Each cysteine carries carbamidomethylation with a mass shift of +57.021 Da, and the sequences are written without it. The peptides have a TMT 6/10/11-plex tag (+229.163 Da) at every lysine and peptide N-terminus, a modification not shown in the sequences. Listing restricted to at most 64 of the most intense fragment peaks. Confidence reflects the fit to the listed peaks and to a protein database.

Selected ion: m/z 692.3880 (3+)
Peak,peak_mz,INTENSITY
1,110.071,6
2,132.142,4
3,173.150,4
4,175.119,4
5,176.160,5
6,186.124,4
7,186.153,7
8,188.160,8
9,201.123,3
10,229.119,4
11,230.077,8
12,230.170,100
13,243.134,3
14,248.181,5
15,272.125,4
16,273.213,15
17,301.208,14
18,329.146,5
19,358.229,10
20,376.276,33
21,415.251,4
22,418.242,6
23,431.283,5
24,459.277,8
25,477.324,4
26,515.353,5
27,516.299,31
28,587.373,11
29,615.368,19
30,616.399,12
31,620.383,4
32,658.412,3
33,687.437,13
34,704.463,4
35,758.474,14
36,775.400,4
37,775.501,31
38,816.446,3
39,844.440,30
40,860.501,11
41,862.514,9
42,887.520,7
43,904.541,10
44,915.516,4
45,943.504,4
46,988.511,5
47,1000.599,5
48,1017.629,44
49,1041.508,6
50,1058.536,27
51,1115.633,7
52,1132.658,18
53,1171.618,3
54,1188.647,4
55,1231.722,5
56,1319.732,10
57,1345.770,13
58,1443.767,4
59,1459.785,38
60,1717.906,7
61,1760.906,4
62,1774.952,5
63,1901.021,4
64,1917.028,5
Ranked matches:
#1 AGTGVDNVDLEAATRK, probability 99%
PTMs: only the fixed ones
Monoisotopic mass: 2074.1424 Da
Mass error: -0.1 ppm
Share of listed intensity explained: 76%
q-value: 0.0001
Source protein: D-3-phosphoglycerate dehydrogenase (PHGDH, O43175)
Fragment matches: intact tag = 230.170; y7 = 1017.629; y1 = 376.276; b4 = 516.299; y5 = 775.501; b7 = 844.440; b9 = 1058.536; b5 = 615.368; y8 = 1132.658; a1 = 273.213; y5-17 = 758.474; b1 = 301.208; y4-17 = 687.437; y10 = 1345.770; y3-17 = 616.399; a5 = 587.373; b2 = 358.229; y6 = 904.541; b3 = 459.277; internal DN = 230.077; y6-17 = 887.520; y8-17 = 1115.633; b9-17 = 1041.508; y7-17 = 1000.599; a3 = 431.283; y9 = 1231.722; y2-17 = 515.353; y15 = 1774.952; internal VDN = 329.146; y11-17 = 1443.767; y4 = 704.463; b8 = 943.504; internal DL = 229.119; a8 = 915.516; internal GVD = 272.125; internal DL-28 = 201.123; internal LE = 243.134; b10 = 1171.618; a7 = 816.446

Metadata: The sample comes from Homo sapiens. Conditions of this sample: material: secretome (cell culture supernatant). The digestion used trypsin. Analysis was carried out on Q Exactive.